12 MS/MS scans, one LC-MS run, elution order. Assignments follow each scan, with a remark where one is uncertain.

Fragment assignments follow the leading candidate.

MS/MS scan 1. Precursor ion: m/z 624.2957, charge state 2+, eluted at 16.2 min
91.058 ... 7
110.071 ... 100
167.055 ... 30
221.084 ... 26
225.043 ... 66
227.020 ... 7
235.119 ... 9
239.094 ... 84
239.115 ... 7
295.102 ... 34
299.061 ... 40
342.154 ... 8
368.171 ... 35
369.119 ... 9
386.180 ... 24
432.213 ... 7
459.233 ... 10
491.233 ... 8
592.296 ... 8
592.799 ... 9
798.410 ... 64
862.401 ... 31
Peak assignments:
862.401 → y8+
386.180 → b3+
798.410 → y8-CH4SO+
491.233 → y9-H2O++
368.171 → b3-H2O+
592.296 → parent-CH4SO++
110.071 → imm H
592.799 → parent-CH4SO++ 13C
Potential peptides:
- FTHPGTGEVM[+15.9949]R - 0.60

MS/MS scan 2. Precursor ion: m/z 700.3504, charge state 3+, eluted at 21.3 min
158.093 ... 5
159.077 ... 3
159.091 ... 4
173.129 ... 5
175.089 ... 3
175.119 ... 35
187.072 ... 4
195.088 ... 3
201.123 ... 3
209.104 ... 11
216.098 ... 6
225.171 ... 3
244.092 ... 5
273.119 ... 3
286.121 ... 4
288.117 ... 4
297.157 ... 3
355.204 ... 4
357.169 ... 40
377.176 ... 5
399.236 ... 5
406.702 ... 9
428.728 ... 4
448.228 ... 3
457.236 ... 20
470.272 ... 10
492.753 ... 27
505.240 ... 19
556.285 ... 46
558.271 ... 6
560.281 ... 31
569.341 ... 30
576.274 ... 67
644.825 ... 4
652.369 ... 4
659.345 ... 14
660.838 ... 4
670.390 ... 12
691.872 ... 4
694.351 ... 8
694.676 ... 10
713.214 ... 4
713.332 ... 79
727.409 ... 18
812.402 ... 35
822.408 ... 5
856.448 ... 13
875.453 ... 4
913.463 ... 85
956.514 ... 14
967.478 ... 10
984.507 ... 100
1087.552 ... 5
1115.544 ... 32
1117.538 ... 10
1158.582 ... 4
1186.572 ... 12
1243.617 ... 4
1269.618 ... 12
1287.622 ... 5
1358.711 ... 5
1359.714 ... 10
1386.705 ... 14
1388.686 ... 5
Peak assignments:
175.119 → y1+
377.176 → y3+
505.240 → y4+
576.274 → y5+
713.332 → y6+
357.169 → y6++
812.402 → y7+
406.702 → y7++
399.236 → b3+
470.272 → b4+
569.341 → b5+
670.390 → b6+
727.409 → b7+
856.448 → b8+
428.728 → b8++
913.463 → b9+
457.236 → b9++
984.507 → b10+
492.753 → b10++
1115.544 → b11+
558.271 → b11++
1186.572 → b12+
1287.622 → b13+
1386.705 → b14+
158.093 → y1-NH3+
273.119 → y2-NH3+
652.369 → b6-H2O+
355.204 → b7-H2O++
448.228 → b9-H2O++
967.478 → b10-NH3+
1269.618 → b13-H2O+
956.514 → a10+
1087.552 → a11+
1358.711 → a14+
694.351 → parent-H2O+++
694.676 → parent-NH3+++
159.077 → TG internal
173.129 → VT-CO internal
187.072 → GE internal
201.123 → VT internal
209.104 → HA internal
216.098 → QS internal
244.092 → GEG internal
288.117 → TGE internal
Potential peptides:
- RIEAVTGEGAMATVHAQSDR - 0.99
Elemental formula: C85H143N29O31S
Precursor mass error: +3.2 ppm
Cleavages seen: 16 of 19

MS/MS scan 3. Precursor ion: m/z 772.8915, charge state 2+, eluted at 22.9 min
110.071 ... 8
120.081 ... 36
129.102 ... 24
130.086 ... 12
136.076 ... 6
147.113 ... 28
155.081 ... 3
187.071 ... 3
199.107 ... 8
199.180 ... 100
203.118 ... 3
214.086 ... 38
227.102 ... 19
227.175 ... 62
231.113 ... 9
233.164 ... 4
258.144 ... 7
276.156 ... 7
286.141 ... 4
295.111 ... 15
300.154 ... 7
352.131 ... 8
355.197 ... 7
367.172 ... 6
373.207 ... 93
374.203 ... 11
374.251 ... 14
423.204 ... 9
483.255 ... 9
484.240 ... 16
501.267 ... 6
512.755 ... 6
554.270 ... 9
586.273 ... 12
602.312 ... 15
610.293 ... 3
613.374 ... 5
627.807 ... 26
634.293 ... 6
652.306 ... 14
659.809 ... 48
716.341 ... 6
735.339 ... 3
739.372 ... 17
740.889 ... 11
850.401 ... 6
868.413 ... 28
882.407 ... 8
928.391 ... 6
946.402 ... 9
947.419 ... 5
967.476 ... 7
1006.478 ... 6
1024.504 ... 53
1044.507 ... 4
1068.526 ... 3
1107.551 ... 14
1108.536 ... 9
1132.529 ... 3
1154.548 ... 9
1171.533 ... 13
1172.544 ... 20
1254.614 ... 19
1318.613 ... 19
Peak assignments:
147.113 → y1+
276.156 → y2+
373.207 → y3+
501.267 → y4+
602.312 → y5+
739.372 → y6+
868.413 → y7+
967.476 → y8+
484.240 → y8++
1024.504 → y9+
512.755 → y9++
1171.533 → y10+
586.273 → y10++
1318.613 → y11+
659.809 → y11++
716.341 → y12++
227.175 → b2+
1044.507 → b9+
129.102 → y1-H2O+
130.086 → y1-NH3+
258.144 → y2-H2O+
355.197 → y3-H2O+
483.255 → y4-H2O+
850.401 → y7-H2O+
554.270 → y10-CH4SO++
1254.614 → y11-CH4SO+
627.807 → y11-CH4SO++
613.374 → b6-CH4SO+
199.180 → a2+
740.889 → parent-CH4SO++
199.107 → PE-CO internal
227.102 → PE internal
286.141 → GVE internal
295.111 → FM[+15.9949] internal
352.131 → FM[+15.9949]G internal
367.172 → HTQ internal
110.071 → imm H
120.081 → imm F
Potential peptides:
- LIFM[+15.9949]GVEHTQPEK - 0.99
Elemental formula: C69H109N17O21S
Precursor mass error: -1.3 ppm
Cleavages seen: 12 of 12

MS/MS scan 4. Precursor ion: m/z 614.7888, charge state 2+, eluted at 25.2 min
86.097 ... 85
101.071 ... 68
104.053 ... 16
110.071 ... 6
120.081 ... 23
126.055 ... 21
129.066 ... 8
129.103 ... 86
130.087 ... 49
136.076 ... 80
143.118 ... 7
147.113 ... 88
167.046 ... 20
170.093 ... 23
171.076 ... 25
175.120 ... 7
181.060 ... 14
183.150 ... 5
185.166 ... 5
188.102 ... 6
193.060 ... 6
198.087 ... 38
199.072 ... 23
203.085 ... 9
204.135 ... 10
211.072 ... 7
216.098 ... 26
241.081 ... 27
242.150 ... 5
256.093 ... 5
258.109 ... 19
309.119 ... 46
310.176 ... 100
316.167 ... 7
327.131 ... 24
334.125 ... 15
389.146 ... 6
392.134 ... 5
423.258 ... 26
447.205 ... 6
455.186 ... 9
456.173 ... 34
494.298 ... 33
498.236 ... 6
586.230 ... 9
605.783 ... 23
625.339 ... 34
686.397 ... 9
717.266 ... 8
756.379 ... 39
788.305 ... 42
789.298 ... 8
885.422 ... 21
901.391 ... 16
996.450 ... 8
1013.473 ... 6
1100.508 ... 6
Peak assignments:
147.113 → y1+
310.176 → y2+
423.258 → y3+
494.298 → y4+
625.339 → y5+
756.379 → y6+
885.422 → y7+
1013.473 → y8+
1100.508 → y9+
216.098 → b2+
129.103 → y1-H2O+
130.087 → y1-NH3+
996.450 → y8-NH3+
498.236 → y8-H2O++
198.087 → b2-H2O+
199.072 → b2-NH3+
327.131 → b3-NH3+
455.186 → b4-H2O+
456.173 → b4-NH3+
586.230 → b5-H2O+
717.266 → b6-H2O+
788.305 → b7-H2O+
789.298 → b7-NH3+
901.391 → b8-H2O+
101.071 → a1+
188.102 → a2+
605.783 → parent-H2O++
203.085 → MA internal
258.109 → QE internal
316.167 → MAL internal
334.125 → MMA internal
389.146 → QEM internal
86.097 → imm L/I
104.053 → imm M
136.076 → imm Y
Potential peptides:
- QSQEMMALYK - 0.99
Elemental formula: C52H85N13O17S2
Precursor mass error: +0.2 ppm
Cleavages seen: 9 of 9

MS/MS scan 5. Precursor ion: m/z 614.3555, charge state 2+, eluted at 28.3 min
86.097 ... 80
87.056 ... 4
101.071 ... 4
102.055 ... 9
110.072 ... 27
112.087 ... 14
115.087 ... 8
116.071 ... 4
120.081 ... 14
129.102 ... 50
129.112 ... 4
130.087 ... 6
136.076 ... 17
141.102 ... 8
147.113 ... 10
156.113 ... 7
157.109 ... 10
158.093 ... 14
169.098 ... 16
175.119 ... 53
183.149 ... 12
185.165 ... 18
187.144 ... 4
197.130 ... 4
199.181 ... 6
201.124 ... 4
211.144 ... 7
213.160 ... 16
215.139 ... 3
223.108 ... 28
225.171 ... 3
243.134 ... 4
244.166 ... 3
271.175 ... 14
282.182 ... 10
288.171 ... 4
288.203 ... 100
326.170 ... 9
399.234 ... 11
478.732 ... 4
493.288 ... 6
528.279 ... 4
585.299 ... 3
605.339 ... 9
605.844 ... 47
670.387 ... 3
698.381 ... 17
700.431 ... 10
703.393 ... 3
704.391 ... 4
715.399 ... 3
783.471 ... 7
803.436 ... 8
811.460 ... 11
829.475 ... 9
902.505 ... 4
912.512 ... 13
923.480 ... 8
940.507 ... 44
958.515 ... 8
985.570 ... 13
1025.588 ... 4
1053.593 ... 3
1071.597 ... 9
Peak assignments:
175.119 → y1+
288.203 → y2+
700.431 → y6+
829.475 → y7+
958.515 → y8+
1071.597 → y9+
399.234 → b3+
528.279 → b4+
585.299 → b5+
698.381 → b6+
811.460 → b7+
940.507 → b8+
1053.593 → b9+
157.109 → y1-H2O+
158.093 → y1-NH3+
271.175 → y2-NH3+
923.480 → b8-NH3+
129.112 → a1+
670.387 → a6+
783.471 → a7+
912.512 → a8+
605.844 → parent-NH3++
215.139 → LE-CO internal
243.134 → LE internal
86.097 → imm L/I
102.055 → imm E
112.087 → imm R-NH3
Potential peptides:
- RLEEGLIELR - 0.99
Elemental formula: C53H94N16O17
Precursor mass error: -1.5 ppm
Cleavages seen: 9 of 9

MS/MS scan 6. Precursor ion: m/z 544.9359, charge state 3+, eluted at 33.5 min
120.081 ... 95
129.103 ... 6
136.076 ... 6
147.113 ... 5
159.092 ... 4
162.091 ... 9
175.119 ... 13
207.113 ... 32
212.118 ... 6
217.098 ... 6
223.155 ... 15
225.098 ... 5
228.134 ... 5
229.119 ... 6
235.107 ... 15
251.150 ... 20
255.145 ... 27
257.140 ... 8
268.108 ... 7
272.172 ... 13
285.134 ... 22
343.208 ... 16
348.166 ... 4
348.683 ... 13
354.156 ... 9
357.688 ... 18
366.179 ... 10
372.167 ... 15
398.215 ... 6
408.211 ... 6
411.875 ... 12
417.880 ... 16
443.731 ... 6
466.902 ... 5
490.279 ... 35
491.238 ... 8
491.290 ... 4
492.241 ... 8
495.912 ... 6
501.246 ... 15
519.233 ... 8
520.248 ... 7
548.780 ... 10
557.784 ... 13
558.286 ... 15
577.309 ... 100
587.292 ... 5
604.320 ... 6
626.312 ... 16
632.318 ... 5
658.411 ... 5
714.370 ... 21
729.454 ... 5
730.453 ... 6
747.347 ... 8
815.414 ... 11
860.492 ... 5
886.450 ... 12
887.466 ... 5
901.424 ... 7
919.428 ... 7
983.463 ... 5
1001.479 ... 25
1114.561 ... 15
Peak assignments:
175.119 → y1+
272.172 → y2+
343.208 → y3+
490.279 → y4+
577.309 → y5+
714.370 → y6+
357.688 → y6++
815.414 → y7+
408.211 → y7++
886.450 → y8+
443.731 → y8++
1001.479 → y9+
501.246 → y9++
1114.561 → y10+
557.784 → y10++
626.312 → y11++
417.880 → y11+++
466.902 → y12+++
495.912 → y13+++
235.107 → b2+
519.233 → b4+
632.318 → b5+
747.347 → b6+
919.428 → b8+
255.145 → y2-NH3+
348.683 → y6-H2O++
983.463 → y9-H2O+
492.241 → y9-H2O++
548.780 → y10-H2O++
217.098 → b2-H2O+
901.424 → b8-H2O+
207.113 → a2+
491.238 → a4+
604.320 → a5+
223.155 → HL-CO internal
225.098 → HS internal
229.119 → LD internal
251.150 → HL internal
257.140 → FH-CO internal
285.134 → FH internal
354.156 → SFH-H2O internal
366.179 → HLD internal
372.167 → SFH internal
398.215 → FHL internal
120.081 → imm F
558.286 → y10++ 13C
Potential peptides:
- FSFHLDATHSFAPR - 0.99
Elemental formula: C76H105N21O20
Precursor mass error: +0.9 ppm
Cleavages seen: 13 of 13
Protein: DNA phosphorothioation-dependent restriction protein DptF (dptF, E2D683)

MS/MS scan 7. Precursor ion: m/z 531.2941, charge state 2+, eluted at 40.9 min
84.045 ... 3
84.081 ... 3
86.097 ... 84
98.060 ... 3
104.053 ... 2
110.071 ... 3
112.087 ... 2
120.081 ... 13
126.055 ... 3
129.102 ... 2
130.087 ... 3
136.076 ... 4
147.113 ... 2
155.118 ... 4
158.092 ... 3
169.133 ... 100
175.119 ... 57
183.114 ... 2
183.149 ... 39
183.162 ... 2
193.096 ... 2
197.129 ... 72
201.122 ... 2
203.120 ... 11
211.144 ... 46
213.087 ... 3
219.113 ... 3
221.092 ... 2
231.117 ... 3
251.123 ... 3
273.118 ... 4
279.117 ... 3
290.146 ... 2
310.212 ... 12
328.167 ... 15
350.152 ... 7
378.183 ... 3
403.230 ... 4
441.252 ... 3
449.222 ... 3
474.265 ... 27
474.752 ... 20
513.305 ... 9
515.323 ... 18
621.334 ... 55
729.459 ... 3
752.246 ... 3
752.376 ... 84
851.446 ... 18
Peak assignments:
175.119 → y1+
290.146 → y2+
403.230 → y3+
474.265 → y4+
621.334 → y5+
752.376 → y6+
851.446 → y7+
474.752 → y8++
211.144 → b2+
310.212 → b3+
441.252 → b4+
158.092 → y1-NH3+
273.118 → y2-NH3+
183.149 → a2+
169.133 → PV-CO internal
197.129 → PV internal
203.120 → VM-CO internal
219.113 → FA internal
231.117 → VM internal
251.123 → MF-CO internal
279.117 → MF internal
328.167 → PVM internal
350.152 → MFA internal
378.183 → VMF internal
449.222 → VMFA internal
86.097 → imm L/I
104.053 → imm M
112.087 → imm R-NH3
120.081 → imm F
Potential peptides:
- LPVMFAIDR - 0.99
Elemental formula: C49H80N12O12S
Precursor mass error: -0.3 ppm
Cleavages seen: 8 of 8

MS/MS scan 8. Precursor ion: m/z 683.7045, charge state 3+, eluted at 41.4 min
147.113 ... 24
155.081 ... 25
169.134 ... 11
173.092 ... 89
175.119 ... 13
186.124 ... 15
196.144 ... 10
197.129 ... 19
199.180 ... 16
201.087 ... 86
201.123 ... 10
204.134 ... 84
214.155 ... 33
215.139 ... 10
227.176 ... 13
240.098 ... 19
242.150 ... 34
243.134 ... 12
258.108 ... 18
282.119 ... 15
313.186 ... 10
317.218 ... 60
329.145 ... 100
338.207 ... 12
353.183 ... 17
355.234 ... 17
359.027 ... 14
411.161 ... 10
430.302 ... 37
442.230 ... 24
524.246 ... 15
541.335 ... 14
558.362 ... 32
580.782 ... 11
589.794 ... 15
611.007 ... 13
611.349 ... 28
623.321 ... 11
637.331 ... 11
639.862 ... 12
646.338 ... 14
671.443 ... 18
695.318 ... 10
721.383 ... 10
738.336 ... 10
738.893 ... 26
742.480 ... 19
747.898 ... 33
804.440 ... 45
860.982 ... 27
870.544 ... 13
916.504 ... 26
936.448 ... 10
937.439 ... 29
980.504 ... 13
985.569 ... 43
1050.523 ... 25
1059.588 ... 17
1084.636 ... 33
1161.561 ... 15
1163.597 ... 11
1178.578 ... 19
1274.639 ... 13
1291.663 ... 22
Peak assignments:
147.113 → y1+
204.134 → y2+
317.218 → y3+
430.302 → y4+
558.362 → y5+
671.443 → y6+
742.480 → y7+
870.544 → y8+
985.569 → y9+
1084.636 → y10+
611.349 → y11++
639.862 → y12++
747.898 → y14++
804.440 → y15++
860.982 → y16++
201.087 → b2+
329.145 → b3+
442.230 → b4+
186.124 → y2-H2O+
541.335 → y5-NH3+
738.893 → y14-H2O++
916.504 → y17-NH3++
1161.561 → b11-H2O+
173.092 → a2+
199.180 → LL-CO internal
214.155 → QL-CO internal
215.139 → LE-CO internal
227.176 → LL internal
240.098 → EQ-H2O internal
242.150 → QL internal
243.134 → LE internal
258.108 → EQ internal
282.119 → SGH internal
313.186 → QAI internal
355.234 → QLL internal
411.161 → ESGH internal
Potential peptides:
- AEQLLESGHVDQAIQLLGK - 0.99
Elemental formula: C89H149N25O30
Precursor mass error: +0.7 ppm
Cleavages seen: 16 of 18

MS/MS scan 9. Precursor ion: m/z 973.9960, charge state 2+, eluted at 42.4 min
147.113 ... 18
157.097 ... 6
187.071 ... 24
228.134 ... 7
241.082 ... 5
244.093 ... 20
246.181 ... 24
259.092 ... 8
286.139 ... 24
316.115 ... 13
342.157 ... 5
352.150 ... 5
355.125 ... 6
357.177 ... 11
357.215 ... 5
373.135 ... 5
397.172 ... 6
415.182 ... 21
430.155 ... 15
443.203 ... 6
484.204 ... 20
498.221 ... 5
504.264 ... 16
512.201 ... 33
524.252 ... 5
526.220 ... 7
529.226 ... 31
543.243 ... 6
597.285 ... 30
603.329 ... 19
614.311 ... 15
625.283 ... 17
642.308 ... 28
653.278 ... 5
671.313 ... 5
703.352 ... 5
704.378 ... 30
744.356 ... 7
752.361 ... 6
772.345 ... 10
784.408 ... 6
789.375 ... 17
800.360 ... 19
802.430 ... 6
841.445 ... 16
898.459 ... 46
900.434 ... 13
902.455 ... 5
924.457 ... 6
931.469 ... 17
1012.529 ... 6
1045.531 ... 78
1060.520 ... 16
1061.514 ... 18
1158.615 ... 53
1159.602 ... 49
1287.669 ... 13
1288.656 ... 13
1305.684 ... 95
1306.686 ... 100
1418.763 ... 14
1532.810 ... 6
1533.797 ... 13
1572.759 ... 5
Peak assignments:
147.113 → y1+
246.181 → y2+
504.264 → y4+
603.329 → y5+
704.378 → y6+
841.445 → y7+
898.459 → y8+
1045.531 → y9+
1158.615 → y10+
1305.684 → y11+
1418.763 → y12+
1532.810 → y13+
924.457 → y16++
157.097 → b2+
286.139 → b3+
415.182 → b4+
529.226 → b5+
642.308 → b6+
789.375 → b7+
902.455 → b8+
1572.759 → b14+
357.215 → y3-H2O+
1287.669 → y11-H2O+
1288.656 → y11-NH3+
397.172 → b4-H2O+
512.201 → b5-NH3+
625.283 → b6-NH3+
772.345 → b7-NH3+
614.311 → a6+
187.071 → GE internal
228.134 → NI internal
241.082 → EE-H2O internal
244.093 → EN internal
259.092 → EE internal
316.115 → GEE internal
342.157 → FGH internal
355.125 → EEN-H2O internal
357.177 → ENI internal
373.135 → EEN internal
430.155 → GEEN internal
443.203 → FGHT internal
1306.686 → y11+ 13C
Potential peptides:
- VGEENIFIFGHTVEEVK - 0.99
Elemental formula: C89H135N21O28
Precursor mass error: -0.6 ppm
Cleavages seen: 16 of 16

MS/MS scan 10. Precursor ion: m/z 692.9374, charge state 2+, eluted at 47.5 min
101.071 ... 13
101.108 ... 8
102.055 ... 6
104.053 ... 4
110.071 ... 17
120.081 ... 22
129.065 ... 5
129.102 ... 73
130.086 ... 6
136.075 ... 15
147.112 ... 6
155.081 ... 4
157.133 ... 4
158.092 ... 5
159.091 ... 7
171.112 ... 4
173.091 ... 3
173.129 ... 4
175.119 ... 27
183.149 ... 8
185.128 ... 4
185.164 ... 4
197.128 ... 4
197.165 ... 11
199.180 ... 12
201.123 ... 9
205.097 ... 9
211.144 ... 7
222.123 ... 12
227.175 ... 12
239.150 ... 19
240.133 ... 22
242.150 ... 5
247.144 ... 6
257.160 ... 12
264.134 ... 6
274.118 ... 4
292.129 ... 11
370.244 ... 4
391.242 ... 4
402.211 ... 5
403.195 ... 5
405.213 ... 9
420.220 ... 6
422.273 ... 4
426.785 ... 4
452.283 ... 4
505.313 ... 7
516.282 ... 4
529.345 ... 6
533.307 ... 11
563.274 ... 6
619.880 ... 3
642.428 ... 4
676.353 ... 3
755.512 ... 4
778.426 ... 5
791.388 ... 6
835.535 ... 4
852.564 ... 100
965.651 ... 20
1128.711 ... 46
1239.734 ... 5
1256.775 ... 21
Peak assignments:
175.119 → y1+
529.345 → y4+
642.428 → y5+
755.512 → y6+
852.564 → y7+
426.785 → y7++
965.651 → y8+
1128.711 → y9+
1256.775 → y10+
257.160 → b2+
420.220 → b3+
533.307 → b4+
158.092 → y1-NH3+
835.535 → y7-NH3+
1239.734 → y10-NH3+
239.150 → b2-H2O+
240.133 → b2-NH3+
402.211 → b3-H2O+
403.195 → b3-NH3+
516.282 → b4-NH3+
101.108 → a1+
505.313 → a4+
183.149 → LP-CO internal
199.180 → LI-CO internal
211.144 → LP internal
227.175 → LI internal
242.150 → IQ internal
264.134 → QY-CO internal
292.129 → QY internal
405.213 → QYL internal
452.283 → PLIQ internal
101.071 → imm Q
136.075 → imm Y
Potential peptides:
- KQYLPLIQLLR - 0.99
Elemental formula: C66H113N17O15
Precursor mass error: +0.0 ppm
Cleavages seen: 8 of 10

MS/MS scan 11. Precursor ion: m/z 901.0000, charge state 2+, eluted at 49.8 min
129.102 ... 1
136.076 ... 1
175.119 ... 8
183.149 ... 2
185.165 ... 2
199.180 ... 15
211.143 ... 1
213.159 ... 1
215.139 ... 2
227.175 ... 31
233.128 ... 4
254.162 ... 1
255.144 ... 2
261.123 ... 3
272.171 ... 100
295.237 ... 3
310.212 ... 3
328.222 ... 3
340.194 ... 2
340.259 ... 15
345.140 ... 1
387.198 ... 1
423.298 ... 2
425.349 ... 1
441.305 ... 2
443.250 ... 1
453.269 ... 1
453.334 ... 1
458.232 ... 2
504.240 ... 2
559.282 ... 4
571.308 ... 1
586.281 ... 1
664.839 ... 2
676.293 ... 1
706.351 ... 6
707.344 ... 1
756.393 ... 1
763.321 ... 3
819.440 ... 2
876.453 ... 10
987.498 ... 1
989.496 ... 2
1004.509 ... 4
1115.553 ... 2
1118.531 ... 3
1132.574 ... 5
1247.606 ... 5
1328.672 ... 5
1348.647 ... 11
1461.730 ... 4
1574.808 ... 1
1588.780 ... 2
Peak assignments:
175.119 → y1+
272.171 → y2+
387.198 → y3+
458.232 → y4+
559.282 → y5+
706.351 → y6+
819.440 → y7+
876.453 → y8+
1004.509 → y9+
1132.574 → y10+
1247.606 → y11+
1348.647 → y12+
1461.730 → y13+
1574.808 → y14+
227.175 → b2+
340.259 → b3+
254.162 → y2-H2O+
255.144 → y2-NH3+
1115.553 → y10-NH3+
199.180 → a2+
215.139 → LT internal
310.212 → LLT-H2O internal
328.222 → LLT internal
345.140 → TDQ internal
441.305 → LLLT internal
443.250 → LLTD internal
Potential peptides:
- LLLLTDQQGLFTADPR - 0.99
Elemental formula: C81H133N21O25
Precursor mass error: +4.1 ppm
Cleavages seen: 14 of 15

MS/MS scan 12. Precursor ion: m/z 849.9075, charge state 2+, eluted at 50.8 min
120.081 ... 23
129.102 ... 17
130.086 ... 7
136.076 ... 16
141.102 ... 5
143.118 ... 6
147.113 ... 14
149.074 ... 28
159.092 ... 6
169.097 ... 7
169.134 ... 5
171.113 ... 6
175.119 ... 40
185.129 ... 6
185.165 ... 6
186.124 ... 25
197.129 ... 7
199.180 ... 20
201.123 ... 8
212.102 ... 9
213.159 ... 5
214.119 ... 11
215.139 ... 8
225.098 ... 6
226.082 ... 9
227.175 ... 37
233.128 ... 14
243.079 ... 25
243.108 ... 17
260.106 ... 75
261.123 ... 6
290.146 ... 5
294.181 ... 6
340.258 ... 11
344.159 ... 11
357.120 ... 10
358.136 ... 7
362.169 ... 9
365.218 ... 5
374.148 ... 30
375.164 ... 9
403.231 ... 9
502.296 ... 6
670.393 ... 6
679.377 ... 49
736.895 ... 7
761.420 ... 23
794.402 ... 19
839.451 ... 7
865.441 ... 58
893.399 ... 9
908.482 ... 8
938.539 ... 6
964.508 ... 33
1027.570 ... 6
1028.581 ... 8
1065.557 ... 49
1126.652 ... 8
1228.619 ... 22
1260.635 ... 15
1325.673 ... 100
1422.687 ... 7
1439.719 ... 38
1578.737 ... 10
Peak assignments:
175.119 → y1+
290.146 → y2+
403.231 → y3+
679.377 → y5+
794.402 → y6+
865.441 → y7+
964.508 → y8+
1065.557 → y9+
1228.619 → y10+
1325.673 → y11+
1439.719 → y12+
260.106 → b2+
374.148 → b3+
1422.687 → y12-NH3+
243.079 → b2-NH3+
357.120 → b3-NH3+
143.118 → VA-CO internal
171.113 → VA internal
199.180 → LL-CO internal
201.123 → TV internal
212.102 → NP internal
227.175 → LL internal
233.128 → PY-CO internal
243.108 → QN internal
261.123 → PY internal
344.159 → PYT-H2O internal
362.169 → PYT internal
375.164 → NPY internal
136.076 → imm Y
Potential peptides:
- MQNPYTVADYLLDR - 0.99
Elemental formula: C75H115N19O24S
Precursor mass error: -4.6 ppm
Cleavages seen: 11 of 13

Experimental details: The sample is from Salmonella enterica subsp. enterica serovar Cerro. Sample details: strain: Cerro 87; material: cell lysate pull-down; medium: LB; treatment: PT-modified DNA probe B12 pull-down. The peptides result from digestion with trypsin. Instrument for these spectra: Q Exactive.